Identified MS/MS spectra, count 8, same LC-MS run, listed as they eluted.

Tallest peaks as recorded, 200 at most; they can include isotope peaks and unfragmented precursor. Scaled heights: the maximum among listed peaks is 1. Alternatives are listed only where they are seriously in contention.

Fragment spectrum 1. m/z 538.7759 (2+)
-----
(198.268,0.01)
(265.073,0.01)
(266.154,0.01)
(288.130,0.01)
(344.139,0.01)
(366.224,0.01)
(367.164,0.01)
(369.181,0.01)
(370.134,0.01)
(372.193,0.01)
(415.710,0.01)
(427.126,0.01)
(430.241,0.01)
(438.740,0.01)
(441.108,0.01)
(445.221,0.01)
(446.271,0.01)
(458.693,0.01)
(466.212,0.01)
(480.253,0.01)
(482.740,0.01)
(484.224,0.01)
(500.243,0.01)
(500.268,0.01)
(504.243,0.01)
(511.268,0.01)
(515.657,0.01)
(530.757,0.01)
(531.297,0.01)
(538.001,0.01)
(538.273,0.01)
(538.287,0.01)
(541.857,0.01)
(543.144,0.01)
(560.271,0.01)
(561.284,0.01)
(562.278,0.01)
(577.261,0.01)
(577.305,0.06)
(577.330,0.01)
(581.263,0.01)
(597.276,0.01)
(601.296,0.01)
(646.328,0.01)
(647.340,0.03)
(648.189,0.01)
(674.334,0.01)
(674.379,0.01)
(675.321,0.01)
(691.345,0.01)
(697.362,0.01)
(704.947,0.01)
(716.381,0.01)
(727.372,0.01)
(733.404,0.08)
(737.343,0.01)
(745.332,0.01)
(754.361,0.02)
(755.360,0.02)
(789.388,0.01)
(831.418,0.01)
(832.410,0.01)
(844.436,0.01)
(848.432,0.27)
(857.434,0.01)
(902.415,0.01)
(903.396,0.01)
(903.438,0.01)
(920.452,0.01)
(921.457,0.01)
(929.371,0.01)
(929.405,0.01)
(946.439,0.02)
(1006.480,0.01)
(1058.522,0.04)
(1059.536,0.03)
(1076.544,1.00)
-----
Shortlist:
- IDDRPSAFR (very likely)
Formula: C46H73N15O15
Backbone bonds with an ion: 4 of 8
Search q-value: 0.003
Source protein: 1-deoxy-D-xylulose-5-phosphate synthase (dxs, B8GXC4)
Organism: Caulobacter vibrioides
Measured neutral mass: 1075.537 Da
Cleavage: one end was not made by the enzyme
Assigned peaks: 344.14 -> b3, 369.18 -> b7-H2O^2, 415.71 -> y7-H2O^2, 480.25 -> y4, 500.24 -> b4, 577.31 -> y5, 716.38 -> y6-NH3, 733.40 -> y6, 737.34 -> b7-H2O, 831.42 -> y7-NH3, 848.43 -> y7, 946.44 -> y8-NH3, 1076.54 -> parent

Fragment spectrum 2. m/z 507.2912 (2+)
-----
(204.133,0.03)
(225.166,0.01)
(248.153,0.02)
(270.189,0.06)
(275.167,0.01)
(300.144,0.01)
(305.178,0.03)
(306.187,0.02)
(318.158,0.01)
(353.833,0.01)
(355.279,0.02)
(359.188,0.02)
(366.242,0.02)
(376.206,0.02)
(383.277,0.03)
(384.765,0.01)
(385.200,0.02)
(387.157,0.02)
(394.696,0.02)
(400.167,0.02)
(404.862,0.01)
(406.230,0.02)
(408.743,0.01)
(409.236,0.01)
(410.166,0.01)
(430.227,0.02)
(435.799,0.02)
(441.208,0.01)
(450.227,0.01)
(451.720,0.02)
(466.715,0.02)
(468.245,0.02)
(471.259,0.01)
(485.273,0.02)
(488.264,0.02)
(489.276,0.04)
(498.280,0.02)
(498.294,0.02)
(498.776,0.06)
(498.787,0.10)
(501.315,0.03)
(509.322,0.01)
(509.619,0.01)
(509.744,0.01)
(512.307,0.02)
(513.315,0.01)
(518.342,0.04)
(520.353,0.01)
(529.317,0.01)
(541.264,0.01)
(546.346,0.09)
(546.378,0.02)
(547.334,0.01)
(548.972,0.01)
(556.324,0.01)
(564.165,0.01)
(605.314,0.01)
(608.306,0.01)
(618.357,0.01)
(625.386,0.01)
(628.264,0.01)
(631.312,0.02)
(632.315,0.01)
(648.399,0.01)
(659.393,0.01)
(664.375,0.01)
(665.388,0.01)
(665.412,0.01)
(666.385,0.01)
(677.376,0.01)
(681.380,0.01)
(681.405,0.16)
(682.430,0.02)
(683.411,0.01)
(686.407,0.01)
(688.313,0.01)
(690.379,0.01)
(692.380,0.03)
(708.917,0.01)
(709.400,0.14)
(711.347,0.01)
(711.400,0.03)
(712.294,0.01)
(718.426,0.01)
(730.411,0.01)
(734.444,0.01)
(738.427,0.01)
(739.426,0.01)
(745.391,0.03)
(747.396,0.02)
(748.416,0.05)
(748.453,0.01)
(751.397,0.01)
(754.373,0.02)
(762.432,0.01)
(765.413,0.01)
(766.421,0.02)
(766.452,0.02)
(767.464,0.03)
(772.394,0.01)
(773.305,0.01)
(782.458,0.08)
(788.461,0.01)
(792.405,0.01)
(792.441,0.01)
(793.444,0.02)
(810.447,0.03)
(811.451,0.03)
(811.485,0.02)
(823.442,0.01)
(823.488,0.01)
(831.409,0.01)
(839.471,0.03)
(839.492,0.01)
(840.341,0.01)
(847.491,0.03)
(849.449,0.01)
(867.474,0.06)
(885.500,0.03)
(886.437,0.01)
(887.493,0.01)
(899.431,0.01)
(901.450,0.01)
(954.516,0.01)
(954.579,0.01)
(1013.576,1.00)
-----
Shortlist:
- RILYYTGK (near certain)
Formula: C48H76N12O12
Backbone bonds with an ion: 6 of 7
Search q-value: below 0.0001
Source protein: Elongation factor G (fusA, B8H414)
Organism: Caulobacter vibrioides
Measured neutral mass: 1012.568 Da
Cleavage: one end was not made by the enzyme
Assigned peaks: 204.13 -> y2, 270.19 -> b2, 305.18 -> y3, 355.28 -> a3, 383.28 -> b3, 450.23 -> y4-H2O, 468.25 -> y4, 498.29 -> parent-H2O^2, 498.78 -> parent-NH3^2, 518.34 -> a4, 529.32 -> b4-NH3, 541.26 -> internal LYYT, 546.35 -> b4, 631.31 -> y5, 632.32 -> y5 isotope, 681.41 -> a5, 692.38 -> b5-NH3, 709.40 -> b5, 782.46 -> a6, 792.44 -> b6-H2O, 810.45 -> b6, 811.45 -> b6 isotope, 839.47 -> y7-H2O, 849.45 -> b7-H2O, 867.47 -> b7, 1013.58 -> parent

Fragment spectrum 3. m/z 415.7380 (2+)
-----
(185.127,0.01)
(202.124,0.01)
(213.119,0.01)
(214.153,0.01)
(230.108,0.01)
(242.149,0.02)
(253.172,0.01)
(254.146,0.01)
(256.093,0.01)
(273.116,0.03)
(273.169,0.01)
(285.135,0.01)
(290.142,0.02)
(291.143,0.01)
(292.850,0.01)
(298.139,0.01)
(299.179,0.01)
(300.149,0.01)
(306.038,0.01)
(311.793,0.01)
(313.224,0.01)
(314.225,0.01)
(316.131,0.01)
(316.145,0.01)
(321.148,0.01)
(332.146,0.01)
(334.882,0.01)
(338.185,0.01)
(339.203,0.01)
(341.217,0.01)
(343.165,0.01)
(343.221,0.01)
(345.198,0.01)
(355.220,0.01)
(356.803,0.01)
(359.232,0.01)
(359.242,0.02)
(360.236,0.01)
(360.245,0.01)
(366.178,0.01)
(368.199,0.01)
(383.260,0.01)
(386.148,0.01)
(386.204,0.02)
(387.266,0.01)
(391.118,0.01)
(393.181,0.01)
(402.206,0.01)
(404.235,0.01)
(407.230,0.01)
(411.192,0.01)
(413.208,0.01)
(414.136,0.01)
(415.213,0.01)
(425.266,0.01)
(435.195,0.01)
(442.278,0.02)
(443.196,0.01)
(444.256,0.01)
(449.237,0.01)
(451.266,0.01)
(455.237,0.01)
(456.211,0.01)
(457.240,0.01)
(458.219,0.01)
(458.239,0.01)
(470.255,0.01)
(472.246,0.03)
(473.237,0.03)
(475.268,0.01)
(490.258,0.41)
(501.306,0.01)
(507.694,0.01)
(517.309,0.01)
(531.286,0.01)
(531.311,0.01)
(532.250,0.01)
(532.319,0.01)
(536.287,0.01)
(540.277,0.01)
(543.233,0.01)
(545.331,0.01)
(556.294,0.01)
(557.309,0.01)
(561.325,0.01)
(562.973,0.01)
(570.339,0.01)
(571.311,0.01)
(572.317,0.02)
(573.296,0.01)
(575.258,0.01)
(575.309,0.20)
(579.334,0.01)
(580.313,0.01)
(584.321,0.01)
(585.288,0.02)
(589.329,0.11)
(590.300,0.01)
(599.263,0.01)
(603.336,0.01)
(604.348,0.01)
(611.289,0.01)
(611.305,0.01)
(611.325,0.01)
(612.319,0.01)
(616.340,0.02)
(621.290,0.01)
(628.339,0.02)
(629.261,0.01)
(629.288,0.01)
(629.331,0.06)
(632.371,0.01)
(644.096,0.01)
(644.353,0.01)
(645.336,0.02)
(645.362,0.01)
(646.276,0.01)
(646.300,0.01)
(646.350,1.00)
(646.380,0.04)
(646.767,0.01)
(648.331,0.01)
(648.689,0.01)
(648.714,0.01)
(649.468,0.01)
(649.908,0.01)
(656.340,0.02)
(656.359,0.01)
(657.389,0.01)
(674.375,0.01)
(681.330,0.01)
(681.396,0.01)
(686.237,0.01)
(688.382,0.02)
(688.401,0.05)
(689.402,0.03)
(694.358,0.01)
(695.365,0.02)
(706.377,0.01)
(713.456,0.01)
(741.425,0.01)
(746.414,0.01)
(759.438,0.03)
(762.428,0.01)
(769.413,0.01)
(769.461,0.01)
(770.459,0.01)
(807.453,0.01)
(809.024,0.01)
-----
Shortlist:
- ALGVSLDR (near certain)
Formula: C35H63N11O12
Backbone bonds with an ion: 6 of 7
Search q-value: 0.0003
Source protein: Dihydrolipoyl dehydrogenase (CCNA_01805, A0A0H3C955)
Organism: Caulobacter vibrioides
Measured neutral mass: 829.461 Da
Cleavage: one end was not made by the enzyme
Assigned peaks: 185.13 -> b2, 214.15 -> a3, 242.15 -> b3, 273.12 -> y2-NH3, 290.14 -> y2, 291.14 -> y2 isotope, 313.22 -> a4, 314.23 -> a4 isotope, 341.22 -> b4, 386.20 -> y3-NH3, 407.23 -> parent-NH3^2, 472.25 -> y4-H2O, 473.24 -> y4-NH3, 490.26 -> y4, 571.31 -> y5-H2O, 589.33 -> y5, 628.34 -> y6-H2O, 629.33 -> y6-NH3, 646.35 -> y6, 656.36 -> b7, 741.43 -> y7-H2O, 759.44 -> y7

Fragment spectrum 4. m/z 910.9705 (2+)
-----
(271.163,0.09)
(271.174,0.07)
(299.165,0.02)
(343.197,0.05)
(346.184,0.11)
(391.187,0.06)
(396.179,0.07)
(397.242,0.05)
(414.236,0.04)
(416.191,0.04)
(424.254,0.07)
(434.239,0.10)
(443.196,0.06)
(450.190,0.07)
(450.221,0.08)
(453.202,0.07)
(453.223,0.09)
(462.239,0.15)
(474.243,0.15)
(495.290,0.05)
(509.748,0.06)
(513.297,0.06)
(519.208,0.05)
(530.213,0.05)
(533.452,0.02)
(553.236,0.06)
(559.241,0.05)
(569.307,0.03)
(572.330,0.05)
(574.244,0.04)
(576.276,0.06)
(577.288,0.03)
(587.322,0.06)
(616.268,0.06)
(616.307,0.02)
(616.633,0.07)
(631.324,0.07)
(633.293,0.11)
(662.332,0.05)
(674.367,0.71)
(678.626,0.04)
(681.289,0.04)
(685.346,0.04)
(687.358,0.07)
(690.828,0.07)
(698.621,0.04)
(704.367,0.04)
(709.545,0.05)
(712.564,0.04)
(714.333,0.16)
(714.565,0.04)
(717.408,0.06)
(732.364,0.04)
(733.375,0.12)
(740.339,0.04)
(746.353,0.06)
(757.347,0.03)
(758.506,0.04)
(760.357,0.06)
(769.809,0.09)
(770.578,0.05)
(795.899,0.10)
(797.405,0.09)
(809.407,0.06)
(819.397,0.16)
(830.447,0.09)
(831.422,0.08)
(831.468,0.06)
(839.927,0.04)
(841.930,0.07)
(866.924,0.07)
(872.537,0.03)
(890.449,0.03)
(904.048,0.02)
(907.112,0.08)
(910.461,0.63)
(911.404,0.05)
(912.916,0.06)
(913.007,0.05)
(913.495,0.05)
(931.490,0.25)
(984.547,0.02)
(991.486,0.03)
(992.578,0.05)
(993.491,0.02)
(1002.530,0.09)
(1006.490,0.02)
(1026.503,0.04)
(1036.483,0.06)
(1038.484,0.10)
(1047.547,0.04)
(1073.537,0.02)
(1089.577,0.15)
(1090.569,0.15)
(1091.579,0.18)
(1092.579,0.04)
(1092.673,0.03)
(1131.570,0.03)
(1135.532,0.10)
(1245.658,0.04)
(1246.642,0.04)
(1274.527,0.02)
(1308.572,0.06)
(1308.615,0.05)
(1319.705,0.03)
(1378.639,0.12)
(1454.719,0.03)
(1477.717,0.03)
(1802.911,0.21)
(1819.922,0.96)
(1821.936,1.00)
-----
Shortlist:
- AAGVYNGVSATGVSIGAGGGR (near certain)
Formula: C76H125N25O27
Backbone bonds with an ion: 12 of 20
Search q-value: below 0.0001
Source protein: Autotransporter protein (CCNA_00290, A0A0H3C5K7)
Organism: Caulobacter vibrioides
Measured neutral mass: 1819.926 Da
Cleavage: one end was not made by the enzyme
Assigned peaks: 346.18 -> y4, 434.24 -> a5, 462.24 -> b5, 474.24 -> y6, 559.24 -> b6-NH3, 576.28 -> b6, 587.32 -> y7, 616.27 -> b7-NH3, 633.29 -> b7, 674.37 -> y8, 732.36 -> b8, 819.40 -> b9, 830.45 -> y10, 831.42 -> y19-NH3^2, 839.93 -> y19^2, 866.92 -> y20-NH3^2, 890.45 -> b10, 913.50 -> y11-H2O, 931.49 -> y11, 991.49 -> b11, 1002.53 -> y12, 1089.58 -> y13, 1245.66 -> y15

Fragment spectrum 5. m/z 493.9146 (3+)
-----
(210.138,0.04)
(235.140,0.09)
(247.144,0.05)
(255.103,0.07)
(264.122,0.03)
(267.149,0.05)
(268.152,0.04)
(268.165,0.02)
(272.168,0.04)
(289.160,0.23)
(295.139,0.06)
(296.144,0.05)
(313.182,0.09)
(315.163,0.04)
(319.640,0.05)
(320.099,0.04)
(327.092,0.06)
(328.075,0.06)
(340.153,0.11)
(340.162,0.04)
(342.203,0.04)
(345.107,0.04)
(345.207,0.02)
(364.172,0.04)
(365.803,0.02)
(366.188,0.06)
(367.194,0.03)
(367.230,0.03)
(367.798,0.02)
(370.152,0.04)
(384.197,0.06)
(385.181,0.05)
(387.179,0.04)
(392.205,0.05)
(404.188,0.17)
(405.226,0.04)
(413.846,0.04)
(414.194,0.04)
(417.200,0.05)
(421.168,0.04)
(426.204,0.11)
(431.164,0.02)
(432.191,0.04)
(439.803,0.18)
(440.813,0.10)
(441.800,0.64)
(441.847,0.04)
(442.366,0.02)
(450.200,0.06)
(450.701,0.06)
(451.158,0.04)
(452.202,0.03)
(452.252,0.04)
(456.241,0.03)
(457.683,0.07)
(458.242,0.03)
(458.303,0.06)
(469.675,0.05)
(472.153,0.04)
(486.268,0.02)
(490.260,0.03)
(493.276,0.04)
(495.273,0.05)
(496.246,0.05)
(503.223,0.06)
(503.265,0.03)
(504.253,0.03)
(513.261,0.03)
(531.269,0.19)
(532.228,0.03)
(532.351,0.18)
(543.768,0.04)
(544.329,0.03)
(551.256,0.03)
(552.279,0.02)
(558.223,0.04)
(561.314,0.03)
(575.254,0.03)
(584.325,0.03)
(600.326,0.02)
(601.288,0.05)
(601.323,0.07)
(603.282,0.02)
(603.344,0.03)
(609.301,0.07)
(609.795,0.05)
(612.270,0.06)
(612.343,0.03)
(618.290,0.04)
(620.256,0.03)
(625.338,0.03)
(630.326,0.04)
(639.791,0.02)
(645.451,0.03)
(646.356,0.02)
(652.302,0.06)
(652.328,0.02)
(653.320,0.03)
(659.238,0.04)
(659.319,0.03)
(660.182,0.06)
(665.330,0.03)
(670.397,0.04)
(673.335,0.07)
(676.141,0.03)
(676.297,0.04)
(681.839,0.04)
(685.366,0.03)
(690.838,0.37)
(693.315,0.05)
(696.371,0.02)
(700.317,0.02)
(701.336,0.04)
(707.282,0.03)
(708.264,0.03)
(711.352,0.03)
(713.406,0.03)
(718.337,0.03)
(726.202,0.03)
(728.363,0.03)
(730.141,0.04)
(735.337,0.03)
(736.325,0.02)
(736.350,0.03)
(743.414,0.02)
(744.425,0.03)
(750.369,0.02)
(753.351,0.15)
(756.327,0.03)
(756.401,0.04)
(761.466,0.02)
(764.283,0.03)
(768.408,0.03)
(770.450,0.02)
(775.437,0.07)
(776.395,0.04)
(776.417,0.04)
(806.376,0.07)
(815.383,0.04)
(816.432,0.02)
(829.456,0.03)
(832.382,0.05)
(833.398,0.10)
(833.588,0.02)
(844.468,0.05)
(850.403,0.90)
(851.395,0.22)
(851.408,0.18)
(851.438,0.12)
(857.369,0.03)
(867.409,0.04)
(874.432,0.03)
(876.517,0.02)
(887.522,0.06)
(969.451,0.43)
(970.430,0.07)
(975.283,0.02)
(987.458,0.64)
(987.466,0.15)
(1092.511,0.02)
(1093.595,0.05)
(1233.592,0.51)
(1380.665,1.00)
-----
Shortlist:
- VFFVHPTTFDGGR (near certain)
Formula: C70H98N18O18
Backbone bonds with an ion: 11 of 12
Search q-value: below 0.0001
Source protein: DUF3089 domain-containing protein (CCNA_01500, A0A0H3C6S2)
Organism: Caulobacter vibrioides
Measured neutral mass: 1478.722 Da
Cleavage: one end was not made by the enzyme
Assigned peaks: 247.14 -> b2, 289.16 -> y3, 404.19 -> y4, 421.17 -> internal TFDG, 456.24 -> b8-H2O^2, 531.27 -> internal FFVH, 543.77 -> y10^2, 551.26 -> y5, 652.30 -> y6, 653.32 -> b12^2, 681.84 -> y12-H2O^2, 690.84 -> y12^2, 735.34 -> y7-H2O, 736.33 -> y7-NH3, 753.35 -> y7, 832.38 -> y8-H2O, 850.40 -> y8, 851.41 -> y8 isotope, 969.45 -> y9-H2O, 970.43 -> y9-NH3, 987.47 -> y9, 1233.59 -> y11, 1380.67 -> y12

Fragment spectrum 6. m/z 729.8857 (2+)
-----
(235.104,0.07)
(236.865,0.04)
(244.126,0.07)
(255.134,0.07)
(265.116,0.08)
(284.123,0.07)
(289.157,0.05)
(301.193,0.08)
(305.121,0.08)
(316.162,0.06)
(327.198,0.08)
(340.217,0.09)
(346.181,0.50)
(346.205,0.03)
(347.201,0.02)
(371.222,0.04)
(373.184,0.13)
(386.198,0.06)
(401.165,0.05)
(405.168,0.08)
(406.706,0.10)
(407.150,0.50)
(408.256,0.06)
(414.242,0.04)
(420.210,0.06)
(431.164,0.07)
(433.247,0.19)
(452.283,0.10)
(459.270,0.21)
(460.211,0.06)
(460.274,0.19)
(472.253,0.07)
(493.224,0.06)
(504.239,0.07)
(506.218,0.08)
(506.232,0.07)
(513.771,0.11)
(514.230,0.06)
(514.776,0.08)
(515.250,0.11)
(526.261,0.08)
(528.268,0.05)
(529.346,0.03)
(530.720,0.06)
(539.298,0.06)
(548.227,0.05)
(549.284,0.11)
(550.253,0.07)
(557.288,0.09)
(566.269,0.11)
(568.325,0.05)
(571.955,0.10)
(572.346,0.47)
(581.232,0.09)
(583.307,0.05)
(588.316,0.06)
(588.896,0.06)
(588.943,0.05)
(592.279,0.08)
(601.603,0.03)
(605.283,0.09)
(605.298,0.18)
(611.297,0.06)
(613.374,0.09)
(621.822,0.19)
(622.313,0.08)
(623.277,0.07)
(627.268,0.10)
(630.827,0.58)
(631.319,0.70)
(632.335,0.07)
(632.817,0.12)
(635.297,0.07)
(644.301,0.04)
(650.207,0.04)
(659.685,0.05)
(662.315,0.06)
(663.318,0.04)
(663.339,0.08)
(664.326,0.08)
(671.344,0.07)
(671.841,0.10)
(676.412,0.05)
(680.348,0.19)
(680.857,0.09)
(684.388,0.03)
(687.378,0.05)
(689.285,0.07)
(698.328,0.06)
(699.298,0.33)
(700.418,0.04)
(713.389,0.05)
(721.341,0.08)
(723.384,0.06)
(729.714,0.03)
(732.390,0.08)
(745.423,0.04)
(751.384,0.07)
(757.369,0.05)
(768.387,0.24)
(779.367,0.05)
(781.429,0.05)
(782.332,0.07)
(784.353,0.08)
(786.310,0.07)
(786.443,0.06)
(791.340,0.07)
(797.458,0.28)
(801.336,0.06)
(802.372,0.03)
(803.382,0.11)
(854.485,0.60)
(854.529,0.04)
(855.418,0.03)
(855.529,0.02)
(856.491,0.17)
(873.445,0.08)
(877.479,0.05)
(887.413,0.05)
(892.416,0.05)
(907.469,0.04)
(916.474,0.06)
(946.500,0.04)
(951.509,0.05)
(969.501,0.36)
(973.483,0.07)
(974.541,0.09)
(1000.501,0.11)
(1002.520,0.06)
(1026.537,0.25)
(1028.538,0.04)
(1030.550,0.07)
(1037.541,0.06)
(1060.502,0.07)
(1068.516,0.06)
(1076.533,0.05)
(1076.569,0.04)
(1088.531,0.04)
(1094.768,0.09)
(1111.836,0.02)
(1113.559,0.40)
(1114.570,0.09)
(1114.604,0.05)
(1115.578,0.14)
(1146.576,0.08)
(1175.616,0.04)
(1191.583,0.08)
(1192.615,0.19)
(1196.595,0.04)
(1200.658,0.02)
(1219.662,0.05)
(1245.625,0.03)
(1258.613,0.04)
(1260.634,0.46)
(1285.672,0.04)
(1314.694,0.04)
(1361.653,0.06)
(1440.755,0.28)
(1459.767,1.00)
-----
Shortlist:
- VVFSGDGPQLLGNR (near certain)
Formula: C64H103N19O20
Backbone bonds with an ion: 12 of 13
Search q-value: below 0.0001
Source protein: Cobaltochelatase subunit CobT (CCNA_00708, A0A0H3C7M1)
Organism: Caulobacter vibrioides
Measured neutral mass: 1457.757 Da
Cleavage: one end was not made by the enzyme
Assigned peaks: 289.16 -> y2, 346.18 -> y3, 433.25 -> b4, 459.27 -> y4, 472.25 -> b5-H2O, 513.77 -> y10^2, 557.29 -> y11^2, 572.35 -> y5, 605.30 -> b6, 621.82 -> y12-H2O^2, 622.31 -> y12-NH3^2, 630.83 -> y12^2, 644.30 -> b7-H2O, 662.32 -> b7, 663.32 -> b7 isotope, 671.34 -> y13-H2O^2, 671.84 -> y13-NH3^2, 680.35 -> y13^2, 700.42 -> y6, 797.46 -> y7, 854.49 -> y8, 887.41 -> b9, 951.51 -> y9-H2O, 969.50 -> y9, 1000.50 -> b10, 1026.54 -> y10, 1113.56 -> y11, 1114.57 -> y11 isotope, 1260.63 -> y12

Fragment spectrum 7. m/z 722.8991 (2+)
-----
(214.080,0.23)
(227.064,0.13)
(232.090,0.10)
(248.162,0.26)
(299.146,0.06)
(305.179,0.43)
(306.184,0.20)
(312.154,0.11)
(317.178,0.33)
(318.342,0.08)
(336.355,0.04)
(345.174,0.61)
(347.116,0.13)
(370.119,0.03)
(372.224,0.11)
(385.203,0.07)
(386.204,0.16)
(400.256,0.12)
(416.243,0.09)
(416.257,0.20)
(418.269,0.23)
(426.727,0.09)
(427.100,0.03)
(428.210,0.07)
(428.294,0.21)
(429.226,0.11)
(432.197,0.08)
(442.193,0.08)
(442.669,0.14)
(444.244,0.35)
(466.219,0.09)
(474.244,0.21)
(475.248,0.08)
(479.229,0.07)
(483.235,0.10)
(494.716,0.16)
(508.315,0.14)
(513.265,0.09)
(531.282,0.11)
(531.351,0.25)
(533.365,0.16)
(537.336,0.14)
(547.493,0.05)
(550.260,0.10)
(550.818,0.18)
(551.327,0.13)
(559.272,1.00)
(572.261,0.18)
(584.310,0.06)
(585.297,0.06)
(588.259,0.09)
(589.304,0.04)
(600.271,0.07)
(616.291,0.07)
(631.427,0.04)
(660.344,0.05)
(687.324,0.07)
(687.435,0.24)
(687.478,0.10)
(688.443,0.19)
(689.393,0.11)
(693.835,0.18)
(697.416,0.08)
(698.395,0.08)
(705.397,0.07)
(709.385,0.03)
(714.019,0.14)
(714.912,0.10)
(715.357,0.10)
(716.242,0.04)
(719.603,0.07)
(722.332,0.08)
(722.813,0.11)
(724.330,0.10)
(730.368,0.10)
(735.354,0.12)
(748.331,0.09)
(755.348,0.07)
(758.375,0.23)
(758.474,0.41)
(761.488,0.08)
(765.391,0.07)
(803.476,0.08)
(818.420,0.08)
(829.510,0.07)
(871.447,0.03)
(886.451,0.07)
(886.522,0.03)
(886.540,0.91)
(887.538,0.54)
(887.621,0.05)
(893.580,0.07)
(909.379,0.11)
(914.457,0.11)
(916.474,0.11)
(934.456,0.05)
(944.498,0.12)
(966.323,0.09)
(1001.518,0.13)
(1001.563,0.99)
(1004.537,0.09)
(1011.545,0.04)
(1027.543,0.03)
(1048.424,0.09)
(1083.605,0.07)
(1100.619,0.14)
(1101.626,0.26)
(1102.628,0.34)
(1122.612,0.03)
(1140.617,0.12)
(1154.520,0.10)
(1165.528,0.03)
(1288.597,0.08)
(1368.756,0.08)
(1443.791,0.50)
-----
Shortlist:
- SSGIVDGAAGVLIGTK (near certain)
Formula: C62H109N17O22
Backbone bonds with an ion: 11 of 15
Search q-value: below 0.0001
Source protein: 3-ketoacyl-CoA thiolase (CCNA_00075, A0A0H3C565)
Organism: Caulobacter vibrioides
Measured neutral mass: 1443.784 Da
Cleavage: one end was not made by the enzyme
Assigned peaks: 214.08 -> b3-H2O, 232.09 -> b3, 248.16 -> y2, 305.18 -> y3, 306.18 -> y3 isotope, 317.18 -> a4, 345.17 -> b4, 400.26 -> y4-H2O, 418.27 -> y4, 444.24 -> b5, 531.35 -> y5, 550.82 -> y12^2, 559.27 -> b6, 616.29 -> b7, 687.32 -> b8, 687.44 -> y7, 688.44 -> y7 isotope, 730.37 -> a9, 758.38 -> b9, 758.47 -> y8, 829.51 -> y9, 886.54 -> y10, 887.54 -> y10 isotope, 914.46 -> b11, 1001.56 -> y11, 1027.54 -> b12, 1083.61 -> y12-NH3, 1100.62 -> y12, 1122.61 -> b13-H2O, 1140.62 -> b13

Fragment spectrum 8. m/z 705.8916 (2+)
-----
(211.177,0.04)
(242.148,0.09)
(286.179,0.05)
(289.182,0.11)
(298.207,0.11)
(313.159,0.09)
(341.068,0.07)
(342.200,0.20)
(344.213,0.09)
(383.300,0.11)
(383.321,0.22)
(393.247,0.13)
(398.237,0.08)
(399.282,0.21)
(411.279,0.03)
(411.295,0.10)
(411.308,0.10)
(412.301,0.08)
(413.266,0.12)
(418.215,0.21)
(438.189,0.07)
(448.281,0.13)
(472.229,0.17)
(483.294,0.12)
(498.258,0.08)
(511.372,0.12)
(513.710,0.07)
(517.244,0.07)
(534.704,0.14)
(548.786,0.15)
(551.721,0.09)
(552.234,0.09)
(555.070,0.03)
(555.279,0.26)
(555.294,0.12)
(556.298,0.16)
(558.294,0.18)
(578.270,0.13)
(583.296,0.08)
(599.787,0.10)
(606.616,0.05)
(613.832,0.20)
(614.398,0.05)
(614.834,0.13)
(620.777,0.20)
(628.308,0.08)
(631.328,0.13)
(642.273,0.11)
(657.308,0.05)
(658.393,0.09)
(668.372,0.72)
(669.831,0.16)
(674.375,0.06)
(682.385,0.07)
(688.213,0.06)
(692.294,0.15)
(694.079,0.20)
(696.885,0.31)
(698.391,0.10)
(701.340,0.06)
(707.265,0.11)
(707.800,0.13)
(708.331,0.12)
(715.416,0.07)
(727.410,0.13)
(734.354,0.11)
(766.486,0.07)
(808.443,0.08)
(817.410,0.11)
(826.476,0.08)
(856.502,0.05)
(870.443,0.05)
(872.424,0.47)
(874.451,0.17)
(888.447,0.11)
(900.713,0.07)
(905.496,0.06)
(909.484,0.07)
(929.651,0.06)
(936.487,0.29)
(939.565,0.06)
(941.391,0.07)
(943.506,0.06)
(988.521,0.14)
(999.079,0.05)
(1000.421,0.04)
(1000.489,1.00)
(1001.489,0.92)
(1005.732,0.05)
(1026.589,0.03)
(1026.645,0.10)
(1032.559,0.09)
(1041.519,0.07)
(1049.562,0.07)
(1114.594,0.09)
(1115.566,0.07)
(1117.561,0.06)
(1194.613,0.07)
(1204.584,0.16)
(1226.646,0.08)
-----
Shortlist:
- IALIGAGM[Oxidation]IGGTLAH (near certain)
Formula: C62H107N17O18S
Backbone bonds with an ion: 8 of 14
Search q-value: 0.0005
Source protein: Malate dehydrogenase (mdh, B8GVT2)
Organism: Caulobacter vibrioides
Measured neutral mass: 1409.769 Da
Cleavage: one end was not made by the enzyme
Assigned peaks: 242.15 -> internal IGA, 298.21 -> b3, 383.30 -> a4, 411.30 -> b4, 472.23 -> y10^2, 498.26 -> y5, 555.29 -> y6, 613.83 -> y13^2, 668.37 -> y7, 696.89 -> parent-H2O^2, 856.50 -> b9, 872.42 -> y9, 936.49 -> y11-CH4SO, 1000.49 -> y11, 1001.49 -> y11 isotope, 1226.65 -> y13

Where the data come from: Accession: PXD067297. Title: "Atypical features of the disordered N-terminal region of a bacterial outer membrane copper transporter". Sample species: Caulobacter vibrioides NA1000. Sample details: strain: NA1000; medium: PYE. Digestion was done with trypsin. Tandem mass spectra were obtained on timsTOF Pro.